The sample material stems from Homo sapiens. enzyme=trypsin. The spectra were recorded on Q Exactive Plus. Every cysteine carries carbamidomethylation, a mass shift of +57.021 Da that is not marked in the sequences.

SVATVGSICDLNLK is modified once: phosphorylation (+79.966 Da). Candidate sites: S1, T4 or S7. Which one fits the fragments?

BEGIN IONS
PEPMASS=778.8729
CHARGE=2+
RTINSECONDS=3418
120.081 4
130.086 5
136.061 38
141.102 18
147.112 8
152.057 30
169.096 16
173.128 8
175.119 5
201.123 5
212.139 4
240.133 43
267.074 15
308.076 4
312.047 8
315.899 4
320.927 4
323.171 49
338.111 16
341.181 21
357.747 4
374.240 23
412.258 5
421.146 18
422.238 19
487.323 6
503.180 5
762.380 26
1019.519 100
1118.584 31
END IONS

The assignment to S1 agrees with b2 at 267.074 and b3 at 338.111, while the assignment to T4 does not. S1, not S7, is consistent with b3 at 338.111, y9 at 1019.519 and y10 at 1118.584. S1 is the site: S(ph)VATVGSICDLNLK.

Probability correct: 99%
Interpreted peaks: y1-NH3 at 130.09; y1 at 147.11; b2-H3PO4 at 169.10; internal-TV-CO at 173.13; internal-TV at 201.12; b3-H3PO4 at 240.13; b2 at 267.07; b3 at 338.11; b4-H3PO4 at 341.18; y3 at 374.24; b4-H2O at 421.15; y4 at 487.32; y6 at 762.38; y9 at 1019.52; y10 at 1118.58